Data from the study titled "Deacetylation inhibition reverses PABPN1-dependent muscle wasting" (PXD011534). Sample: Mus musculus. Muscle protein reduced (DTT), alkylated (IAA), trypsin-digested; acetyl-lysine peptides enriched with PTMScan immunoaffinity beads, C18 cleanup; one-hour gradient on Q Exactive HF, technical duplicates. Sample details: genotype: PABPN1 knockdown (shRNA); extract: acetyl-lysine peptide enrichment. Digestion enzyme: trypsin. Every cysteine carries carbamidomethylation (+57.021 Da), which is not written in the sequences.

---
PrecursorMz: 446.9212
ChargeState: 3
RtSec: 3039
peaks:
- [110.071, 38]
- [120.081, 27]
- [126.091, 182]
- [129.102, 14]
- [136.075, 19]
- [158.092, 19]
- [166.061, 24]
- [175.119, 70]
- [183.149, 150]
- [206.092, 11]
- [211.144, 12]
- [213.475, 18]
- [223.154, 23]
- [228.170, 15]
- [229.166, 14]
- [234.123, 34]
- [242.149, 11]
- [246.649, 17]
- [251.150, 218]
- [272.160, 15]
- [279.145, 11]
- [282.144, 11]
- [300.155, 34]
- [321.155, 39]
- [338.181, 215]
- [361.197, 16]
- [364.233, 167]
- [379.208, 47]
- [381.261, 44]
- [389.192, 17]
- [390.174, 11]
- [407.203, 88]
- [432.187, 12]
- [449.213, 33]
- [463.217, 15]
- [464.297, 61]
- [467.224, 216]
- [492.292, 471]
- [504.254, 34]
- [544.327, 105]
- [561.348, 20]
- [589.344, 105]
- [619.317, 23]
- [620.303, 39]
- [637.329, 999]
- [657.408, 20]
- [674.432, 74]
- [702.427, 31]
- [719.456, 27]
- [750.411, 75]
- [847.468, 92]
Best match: LHLQPIK(+42.01)EYR (99%)
Chemical formula: C62H99N17O16
Precursor mass error: -2.8 ppm
Explained intensity: 87%
Bond coverage: 8 of 9
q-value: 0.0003
Organism: Mus musculus
Order not fixed by the main ion series: L1-H2
Ion assignments:
H immonium 110.071
K(ac)-NH3 immonium 126.091
Y immonium 136.075
y1-NH3 158.092
y1 175.119
internal PI-CO 183.149
internal PI 211.144
a2 223.154
internal LQ 242.149
b4++ 246.649
b2 251.150
internal K(+42.01)E-CO 272.160
internal K(+42.01)E-H2O 282.144
internal K(+42.01)E 300.155
y2-NH3 321.155
y2 338.181
b3 364.233
internal HLQ 379.208
y3-H2O 449.213
internal K(+42.01)EY 463.217
a4 464.297
y3 467.224
b4 492.292
a5 561.348
b5 589.344
y4-H2O 619.317
y4-NH3 620.303
y4 637.329
a6 674.432
b6 702.427
y5 750.411
y6 847.468